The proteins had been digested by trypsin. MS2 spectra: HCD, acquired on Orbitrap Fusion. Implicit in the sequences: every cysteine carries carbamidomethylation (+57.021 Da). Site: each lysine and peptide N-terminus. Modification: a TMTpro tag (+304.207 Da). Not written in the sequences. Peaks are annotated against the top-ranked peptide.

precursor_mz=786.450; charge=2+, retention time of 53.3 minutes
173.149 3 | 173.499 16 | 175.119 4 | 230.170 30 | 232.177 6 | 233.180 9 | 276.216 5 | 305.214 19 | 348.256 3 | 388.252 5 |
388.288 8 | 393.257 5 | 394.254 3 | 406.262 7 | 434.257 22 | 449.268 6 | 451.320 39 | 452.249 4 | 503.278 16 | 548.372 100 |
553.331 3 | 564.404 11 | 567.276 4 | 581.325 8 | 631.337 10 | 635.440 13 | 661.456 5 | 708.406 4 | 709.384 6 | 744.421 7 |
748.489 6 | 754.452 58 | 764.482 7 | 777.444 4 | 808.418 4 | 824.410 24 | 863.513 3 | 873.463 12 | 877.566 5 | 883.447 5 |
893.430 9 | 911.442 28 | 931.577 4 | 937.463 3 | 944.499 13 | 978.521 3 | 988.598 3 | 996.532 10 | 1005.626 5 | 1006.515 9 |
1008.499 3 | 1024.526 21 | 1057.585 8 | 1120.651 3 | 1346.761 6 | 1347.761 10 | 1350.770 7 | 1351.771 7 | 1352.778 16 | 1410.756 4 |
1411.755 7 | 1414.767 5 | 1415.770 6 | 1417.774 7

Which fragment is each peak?
| m/z | ion |
|---|---|
| 305.214 | tag ion |
| 406.262 | a1+ |
| 434.257 | b1+ |
| 451.320 | y1+ |
| 548.372 | y2+ |
| 553.331 | a2+ |
| 581.325 | b2+ |
| 661.456 | y3+ |
| 709.384 | b3+ |
| 748.489 | y4+ |
| 777.444 | prec-H2O++ |
| 824.410 | b4+ |
| 863.513 | y5+ |
| 883.447 | a5+ |
| 893.430 | b5-H2O+ |
| 911.442 | b5+ |
| 996.532 | a6+ |
| 1006.515 | b6-H2O+ |
| 1024.526 | b6+ |

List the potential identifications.
EFQDSIPK, 0.99

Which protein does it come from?
Tubulin gamma complex component 3 (Tubgcp3, A0A8I6GLP6), residues 863 to 870.

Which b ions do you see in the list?
b1, b2, b3, b4, b5 and b6.